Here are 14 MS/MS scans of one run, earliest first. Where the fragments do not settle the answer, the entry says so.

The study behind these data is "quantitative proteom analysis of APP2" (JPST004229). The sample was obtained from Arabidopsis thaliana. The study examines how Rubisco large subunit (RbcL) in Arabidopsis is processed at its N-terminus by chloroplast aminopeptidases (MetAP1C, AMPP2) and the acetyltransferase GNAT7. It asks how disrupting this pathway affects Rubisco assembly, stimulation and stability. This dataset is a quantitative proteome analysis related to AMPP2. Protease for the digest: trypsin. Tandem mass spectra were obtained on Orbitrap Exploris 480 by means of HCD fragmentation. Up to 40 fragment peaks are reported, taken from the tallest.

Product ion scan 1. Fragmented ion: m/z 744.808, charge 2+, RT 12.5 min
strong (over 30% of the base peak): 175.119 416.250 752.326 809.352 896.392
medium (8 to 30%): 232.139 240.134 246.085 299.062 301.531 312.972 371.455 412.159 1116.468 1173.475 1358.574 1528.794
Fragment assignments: 175.119 (y1 +R), 752.326 (y8), 809.352 (y9 +G), 896.392 (y10 +S), 1116.468 (y12 +GY), 1173.475 (y13 +G), 412.159 (b7-H2O)
Assignment: SGGGGGGYSGGGGGGYER
Conf.: high
Molecular formula: C59H85N21O25
Backbone bonds with an ion: 6 of 17
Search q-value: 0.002
Organism: Arabidopsis thaliana
Neutral mass: 1487.601 Da
Order not fixed by the main ion series: S1-G5, G7-Y8, G11-E17

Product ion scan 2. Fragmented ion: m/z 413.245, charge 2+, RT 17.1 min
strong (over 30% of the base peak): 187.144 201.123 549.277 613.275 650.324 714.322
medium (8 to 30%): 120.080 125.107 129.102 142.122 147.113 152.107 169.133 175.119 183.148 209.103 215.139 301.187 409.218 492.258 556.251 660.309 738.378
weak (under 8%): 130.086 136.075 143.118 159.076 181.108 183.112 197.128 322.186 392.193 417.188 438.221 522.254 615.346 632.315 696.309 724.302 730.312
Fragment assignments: 147.113 (y1 +K), 301.187 (y3 +PG), 615.346 (y6 +TVN), 129.102 (y1-H2O), 130.086 (y1-NH3), 183.148 (a2)
Assignment: PITVNPGK
Conf.: low
Neutral mass: 824.475 Da

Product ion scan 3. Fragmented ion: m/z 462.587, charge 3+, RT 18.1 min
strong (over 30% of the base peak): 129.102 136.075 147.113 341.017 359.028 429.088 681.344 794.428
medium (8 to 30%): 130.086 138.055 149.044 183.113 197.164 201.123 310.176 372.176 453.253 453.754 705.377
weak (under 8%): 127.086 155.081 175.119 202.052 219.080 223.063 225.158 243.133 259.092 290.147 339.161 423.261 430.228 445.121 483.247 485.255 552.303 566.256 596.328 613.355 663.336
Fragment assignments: 147.113 (y1 +K), 129.102 (y1-H2O), 130.086 (y1-NH3)
Assignment: KNVTASSDVPAAPK selected as M+1
Conf.: very low
Neutral mass: 1384.739 Da (M+1 peak)

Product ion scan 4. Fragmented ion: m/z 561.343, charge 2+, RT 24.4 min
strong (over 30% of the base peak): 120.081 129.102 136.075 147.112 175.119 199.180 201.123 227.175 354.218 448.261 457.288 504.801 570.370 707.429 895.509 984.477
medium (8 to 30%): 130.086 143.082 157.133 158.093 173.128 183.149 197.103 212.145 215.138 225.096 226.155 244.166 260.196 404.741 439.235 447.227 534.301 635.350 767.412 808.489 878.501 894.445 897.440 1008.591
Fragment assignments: 147.112 (y1 +K), 244.166 (y2 +P), 457.288 (y4 +GR), 570.370 (y5 +L), 707.429 (y6 +H), 354.218 (y6 2+), 404.741 (y7 2+ +T), 895.509 (y8 +S), 448.261 (y8 2+), 1008.591 (y9 +L), 504.801 (y9 2+), 227.175 (b2 +IL), 129.102 (y1-H2O), 130.086 (y1-NH3), 226.155 (y2-H2O), 534.301 (b5-H2O), 199.180 (a2), 173.128 (int LS-CO), 201.123 (int LS)
Assignment: ILSTHLGRPK
Conf.: very high
Molecular formula: C50H88N16O13
Backbone bonds with an ion: 8 of 9
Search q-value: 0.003
Neutral mass: 1120.671 Da
Order not fixed by the main ion series: G7-R8

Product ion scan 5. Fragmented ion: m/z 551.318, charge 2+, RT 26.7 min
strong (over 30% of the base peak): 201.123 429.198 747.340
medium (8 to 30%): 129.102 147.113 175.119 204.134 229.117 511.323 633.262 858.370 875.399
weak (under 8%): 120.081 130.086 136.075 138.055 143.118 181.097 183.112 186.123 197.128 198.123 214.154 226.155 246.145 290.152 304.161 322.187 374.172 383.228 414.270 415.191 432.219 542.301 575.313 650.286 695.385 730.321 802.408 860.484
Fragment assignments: 147.113 (y1 +K), 204.134 (y2 +G), 575.313 (y6), 860.484 (y9 +ITA), 129.102 (y1-H2O), 130.086 (y1-NH3), 186.123 (y2-H2O), 214.154 (a2), 542.301 (precursor-H2O 2+)
Assignment: QLITATVNGGK
Conf.: moderate
Neutral mass: 1100.621 Da

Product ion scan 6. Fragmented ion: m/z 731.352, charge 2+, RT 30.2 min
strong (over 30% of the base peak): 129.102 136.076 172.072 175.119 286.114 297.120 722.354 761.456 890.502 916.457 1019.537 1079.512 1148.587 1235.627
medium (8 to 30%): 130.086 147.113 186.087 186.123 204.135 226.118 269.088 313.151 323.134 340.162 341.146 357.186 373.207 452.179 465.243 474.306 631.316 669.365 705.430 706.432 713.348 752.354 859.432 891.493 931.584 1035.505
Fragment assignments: 147.113 (y1 +K), 465.243 (y4 +GW(kyn)A), 752.354 (y7 +TAD), 226.118 (b2 +QP), 341.146 (b3 +D), 129.102 (y1-H2O), 130.086 (y1-NH3), 323.134 (b3-H2O), 452.179 (b4-NH3), 313.151 (a3), 722.354 (precursor-H2O 2+)
Assignment: QPDQLQTADGW(kyn)AK
Conf.: very low
Neutral mass: 1460.689 Da

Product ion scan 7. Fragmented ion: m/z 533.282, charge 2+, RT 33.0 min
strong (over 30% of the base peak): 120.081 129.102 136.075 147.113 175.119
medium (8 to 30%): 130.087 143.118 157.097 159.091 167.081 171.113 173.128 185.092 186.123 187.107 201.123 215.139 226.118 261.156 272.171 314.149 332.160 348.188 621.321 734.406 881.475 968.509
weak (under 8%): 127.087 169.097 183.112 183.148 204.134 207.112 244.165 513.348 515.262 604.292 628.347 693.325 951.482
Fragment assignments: 147.113 (y1 +K), 261.156 (y2 +N), 348.188 (y3 +S), 621.321 (y6 +SSV), 734.406 (y7 +L), 881.475 (y8 +F), 968.509 (y9 +S), 185.092 (b2 +PS), 332.160 (b3 +F), 129.102 (y1-H2O), 130.087 (y1-NH3), 604.292 (y6-NH3), 951.482 (y9-NH3), 167.081 (b2-H2O), 314.149 (b3-H2O), 157.097 (a2), 169.097 (int SV-H2O), 173.128 (int LS-CO), 183.112 (int LS-H2O), 187.107 (int SV), 201.123 (int LS), 120.081 (imm F)
Assignment: PSFLSSVSNK
Conf.: very high
Molecular formula: C47H76N12O16
Backbone bonds with an ion: 7 of 9
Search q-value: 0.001
Neutral mass: 1064.549 Da
Order not fixed by the main ion series: S5-V7

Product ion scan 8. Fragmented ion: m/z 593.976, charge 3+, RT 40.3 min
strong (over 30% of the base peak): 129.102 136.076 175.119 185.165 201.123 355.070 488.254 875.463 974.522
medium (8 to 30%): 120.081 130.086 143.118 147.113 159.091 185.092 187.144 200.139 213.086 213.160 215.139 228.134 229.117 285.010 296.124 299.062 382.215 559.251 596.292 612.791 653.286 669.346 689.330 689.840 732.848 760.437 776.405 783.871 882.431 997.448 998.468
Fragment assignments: 175.119 (y1 +R), 653.286 (y5), 882.431 (y7 +TK), 997.448 (y8 +D), 612.791 (y10 2+ +NL), 669.346 (y11 2+ +L), 776.405 (y13 2+ +TL), 229.117 (b2 +VE), 201.123 (a2), 136.076 (imm Y)
Assignment: VETLLNLDTKP(ox)YSDR
Conf.: moderate
Neutral mass: 1778.906 Da

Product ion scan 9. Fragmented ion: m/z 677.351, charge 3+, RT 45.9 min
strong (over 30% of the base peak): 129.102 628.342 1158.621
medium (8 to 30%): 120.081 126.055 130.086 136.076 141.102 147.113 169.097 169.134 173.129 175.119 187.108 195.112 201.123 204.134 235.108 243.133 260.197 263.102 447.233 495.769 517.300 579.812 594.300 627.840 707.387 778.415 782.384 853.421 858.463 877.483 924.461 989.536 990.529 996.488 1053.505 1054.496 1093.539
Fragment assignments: 175.119 (y1 +R), 594.300 (y4 +YQQ), 707.387 (y5 +L), 778.415 (y6 +A), 877.483 (y7 +V), 1054.496 (b10), 136.076 (imm Y)
Assignment: N(deam)GNNLRPASEVVALYQQR
Conf.: low
Competing matches: NGN(deam)NLRPASEVVALYQQR (very low)
The peaks do not settle the modification site.
Neutral mass: 2029.031 Da

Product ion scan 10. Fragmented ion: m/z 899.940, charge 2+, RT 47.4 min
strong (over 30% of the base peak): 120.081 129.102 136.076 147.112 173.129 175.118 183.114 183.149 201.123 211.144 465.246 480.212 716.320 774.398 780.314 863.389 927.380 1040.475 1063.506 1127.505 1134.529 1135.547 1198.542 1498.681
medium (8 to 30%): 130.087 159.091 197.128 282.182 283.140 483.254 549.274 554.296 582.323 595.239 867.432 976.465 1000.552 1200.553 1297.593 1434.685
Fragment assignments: 147.112 (y1 +K), 480.212 (y4 +GM(ox)E), 595.239 (y5 +D), 780.314 (y7 +GQ), 927.380 (y8 +F), 1040.475 (y9 +L), 1127.505 (y10 +S), 1198.542 (y11 +A), 1297.593 (y12 +V), 1498.681 (y15 +GGS), 201.123 (b2 +VT), 129.102 (y1-H2O), 130.087 (y1-NH3), 716.320 (y7-CH4SO), 863.389 (y8-CH4SO), 976.465 (y9-CH4SO), 1063.506 (y10-CH4SO), 1434.685 (y15-CH4SO), 183.114 (b2-H2O), 282.182 (b3-H2O), 483.254 (b6-H2O), 582.323 (b7-H2O), 1000.552 (b11-H2O), 173.129 (a2), 867.432 (precursor-CH4SO 2+), 120.081 (imm F)
Assignment: VTVGGSVASLFGQDGM(ox)EK selected as M+1
Conf.: very high
Molecular formula: C76H124N20O28S
Backbone bonds with an ion: 11 of 17
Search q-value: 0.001
Neutral mass: 1797.865 Da (M+1 peak)
Order not fixed by the main ion series: V1-T2, G4-S6, G12-Q13, G15-E17

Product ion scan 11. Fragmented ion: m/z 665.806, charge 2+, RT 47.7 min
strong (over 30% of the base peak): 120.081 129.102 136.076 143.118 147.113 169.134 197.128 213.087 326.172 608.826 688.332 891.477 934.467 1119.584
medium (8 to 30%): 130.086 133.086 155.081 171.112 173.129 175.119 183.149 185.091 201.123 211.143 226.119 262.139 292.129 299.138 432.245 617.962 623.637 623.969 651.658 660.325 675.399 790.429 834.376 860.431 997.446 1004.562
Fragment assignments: 147.113 (y1 +K), 834.376 (y6), 997.446 (y7 +Y), 171.112 (b2 +GI), 129.102 (y1-H2O), 130.086 (y1-NH3), 143.118 (a2), 120.081 (imm F), 136.076 (imm Y)
Assignment: GIYYVM(diox)DYFK
Conf.: very low
Neutral mass: 1329.597 Da

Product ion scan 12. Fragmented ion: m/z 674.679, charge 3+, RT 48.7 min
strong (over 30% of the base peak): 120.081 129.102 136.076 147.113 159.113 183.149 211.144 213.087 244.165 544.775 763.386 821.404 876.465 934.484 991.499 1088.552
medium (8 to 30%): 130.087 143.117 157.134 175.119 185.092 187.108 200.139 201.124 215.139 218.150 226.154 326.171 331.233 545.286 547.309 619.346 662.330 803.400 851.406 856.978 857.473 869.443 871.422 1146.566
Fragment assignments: 147.113 (y1 +K), 218.150 (y2 +A), 331.233 (y3 +L), 547.309 (y5 +SE), 662.330 (y6 +D), 763.386 (y7 +T), 876.465 (y8 +L), 991.499 (y9 +D), 1088.552 (y10 +P), 544.775 (y10 2+), 619.346 (b5), 821.404 (b7 +SD), 934.484 (b8 +L), 1146.566 (b10 +PD), 129.102 (y1-H2O), 130.087 (y1-NH3), 200.139 (y2-H2O), 201.124 (y2-NH3), 803.400 (b7-H2O), 183.149 (int LP-CO), 185.092 (int PD-CO), 211.144 (int LP), 213.087 (int PD), 215.139 (int TL), 326.171 (int DLP), 120.081 (imm F)
Assignment: KFETLSDLPDLTDSELAK
Conf.: moderate
Neutral mass: 2021.015 Da

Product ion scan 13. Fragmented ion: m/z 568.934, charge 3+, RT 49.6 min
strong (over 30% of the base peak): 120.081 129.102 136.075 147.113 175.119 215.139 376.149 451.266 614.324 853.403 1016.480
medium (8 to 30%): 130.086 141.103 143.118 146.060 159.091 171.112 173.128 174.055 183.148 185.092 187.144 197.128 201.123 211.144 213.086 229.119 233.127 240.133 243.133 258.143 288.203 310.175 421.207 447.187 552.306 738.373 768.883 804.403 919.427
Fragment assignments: 175.119 (y1 +R), 288.203 (y2 +I), 451.266 (y3 +Y), 614.324 (y4 +Y), 804.403 (y5 +W(kyn)), 919.427 (y6 +D), 1016.480 (y7 +P), 243.133 (b2 +EL), 215.139 (a2), 376.149 (int PYD), 447.187 (int APYD), 136.075 (imm Y), 159.091 (imm W)
Assignment: ELAPYDPDW(kyn)YYIR
Conf.: high
Molecular formula: C81H109N17O24
Backbone bonds with an ion: 8 of 12
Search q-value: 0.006
Neutral mass: 1703.780 Da
Order not fixed by the main ion series: E1-L2, A3-D6

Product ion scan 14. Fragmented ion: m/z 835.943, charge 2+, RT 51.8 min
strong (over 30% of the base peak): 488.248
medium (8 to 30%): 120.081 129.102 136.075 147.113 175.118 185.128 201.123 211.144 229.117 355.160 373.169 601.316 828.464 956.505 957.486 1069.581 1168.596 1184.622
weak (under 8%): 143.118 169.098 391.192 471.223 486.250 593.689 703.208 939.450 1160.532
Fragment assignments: 175.118 (y1 +R), 391.192 (y3 +SE), 488.248 (y4 +P), 828.464 (y7 +NLI), 956.505 (y8 +Q), 1069.581 (y9 +L), 1184.622 (y10 +D), 229.117 (b2 +ID), 373.169 (b4 +SG), 486.250 (b5 +L), 471.223 (y4-NH3), 355.160 (b4-H2O), 939.450 (b9-NH3), 201.123 (a2), 211.144 (int IP)
Assignment: IDSGLDLQNLIPSER selected as M+1
Conf.: very high
Molecular formula: C71H120N20O26
Backbone bonds with an ion: 9 of 14
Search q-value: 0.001
Neutral mass: 1669.871 Da (M+1 peak)
Order not fixed by the main ion series: I1-D2, S3-G4, N9-I11, S13-E14